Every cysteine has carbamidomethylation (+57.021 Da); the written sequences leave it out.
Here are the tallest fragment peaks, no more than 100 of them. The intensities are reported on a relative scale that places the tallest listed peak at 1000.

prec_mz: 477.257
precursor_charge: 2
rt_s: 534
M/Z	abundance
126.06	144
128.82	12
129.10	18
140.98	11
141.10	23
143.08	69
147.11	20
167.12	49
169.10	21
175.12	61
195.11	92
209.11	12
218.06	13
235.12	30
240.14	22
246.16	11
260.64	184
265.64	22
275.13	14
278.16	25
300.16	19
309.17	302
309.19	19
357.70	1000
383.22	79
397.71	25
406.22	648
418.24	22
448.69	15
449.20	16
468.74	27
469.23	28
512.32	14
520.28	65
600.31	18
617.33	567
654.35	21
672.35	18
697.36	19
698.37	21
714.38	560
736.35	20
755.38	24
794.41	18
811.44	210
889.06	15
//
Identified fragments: 141.10 internal-AP-CO; 143.08 b2; 167.12 internal-PP-CO; 169.10 internal-AP; 175.12 y1; 195.11 internal-PP; 209.11 internal-HA; 235.12 internal-PH; 240.14 b3; 246.16 y2; 260.64 y4(2+); 275.13 internal-HH; 309.17 y5(2+); 357.70 y6(2+); 383.22 y3; 397.71 y7-NH3(2+); 406.22 y7(2+); 469.23 internal-PPHH; 520.28 y4; 600.31 y5-NH3; 617.33 y5; 697.36 y6-NH3; 714.38 y6; 794.41 y7-NH3; 811.44 y7
Rank 1: AAPPPHHAR
How sure: 0.99
Modifications: none; Calculated monoisotopic mass: 952.4991 Da; Backbone bonds with an ion: 7 of 8; Precursor neutral mass: 952.499 Da; Order not fixed by the main ion series: none

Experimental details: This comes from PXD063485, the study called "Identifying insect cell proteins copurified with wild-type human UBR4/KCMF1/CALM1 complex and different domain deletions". The sample was prepared from Trichoplusia ni. The sample: strain: High Five cells; material: purified recombinant human UBR4/KCMF1/CALM1 complex with copurified insect proteins; extract: HisTrap affinity and size-exclusion purification. The enzyme used for digestion was trypsin. The spectra come from Orbitrap Exploris 480, and fragmentation was by HCD.